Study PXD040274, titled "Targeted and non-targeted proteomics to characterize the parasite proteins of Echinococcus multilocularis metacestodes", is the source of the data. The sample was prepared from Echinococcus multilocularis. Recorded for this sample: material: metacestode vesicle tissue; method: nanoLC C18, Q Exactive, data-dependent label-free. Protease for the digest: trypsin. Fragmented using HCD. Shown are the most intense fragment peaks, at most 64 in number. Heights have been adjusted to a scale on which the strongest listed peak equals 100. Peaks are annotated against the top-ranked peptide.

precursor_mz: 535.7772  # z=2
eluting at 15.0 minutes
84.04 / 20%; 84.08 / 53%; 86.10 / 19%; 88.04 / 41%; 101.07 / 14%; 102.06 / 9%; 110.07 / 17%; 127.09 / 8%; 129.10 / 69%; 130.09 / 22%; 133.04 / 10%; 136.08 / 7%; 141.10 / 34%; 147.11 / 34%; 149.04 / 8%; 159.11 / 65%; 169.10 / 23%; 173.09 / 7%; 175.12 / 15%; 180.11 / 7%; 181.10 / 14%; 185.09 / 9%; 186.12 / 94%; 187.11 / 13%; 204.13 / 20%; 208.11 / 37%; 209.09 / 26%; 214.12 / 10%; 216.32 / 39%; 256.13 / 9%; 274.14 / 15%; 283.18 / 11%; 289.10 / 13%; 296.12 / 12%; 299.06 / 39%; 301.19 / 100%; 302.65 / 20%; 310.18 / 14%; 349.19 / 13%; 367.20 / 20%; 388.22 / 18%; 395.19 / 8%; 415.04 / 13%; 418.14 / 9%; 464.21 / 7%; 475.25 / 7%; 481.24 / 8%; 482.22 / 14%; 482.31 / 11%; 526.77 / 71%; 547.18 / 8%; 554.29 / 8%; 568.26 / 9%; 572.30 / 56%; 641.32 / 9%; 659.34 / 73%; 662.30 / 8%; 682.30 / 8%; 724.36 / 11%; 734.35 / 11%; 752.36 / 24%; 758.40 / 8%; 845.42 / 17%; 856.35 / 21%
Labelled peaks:
- Q-NH3 immonium, 84.04
- K-NH3 immonium, 84.08
- a1, 101.07
- y1-H2O, 129.10
- y1-NH3, 130.09
- y1, 147.11
- int PS, 185.09
- y2-H2O, 186.12
- y2-NH3, 187.11
- y2, 204.13
- b2-H2O, 208.11
- b2-NH3, 209.09
- int SVS-H2O, 256.13
- int SVS, 274.14
- y3-H2O, 283.18
- b3-NH3, 296.12
- y3, 301.19
- y4, 388.22
- b4-NH3, 395.19
- y5, 475.25
- b5-H2O, 481.24
- b5-NH3, 482.22
- p-H2O++, 526.77
- y6-H2O, 554.29
- y6, 572.30
- y7-H2O, 641.32
- y7, 659.34
- b8-H2O, 752.36
- y8, 758.40
Candidate peptides: {"QPSVSPSSPGK": "99%"}
Calculated mass: 1069.5404 Da; Error: -0.5 ppm; Bond coverage: 8 of 10; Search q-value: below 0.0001; Protein: Alveolar soft part sarcoma chromosome (EmuJ_001106000, A0A068YEU1); Organism: Echinococcus multilocularis; Observed mass: 1069.540 Da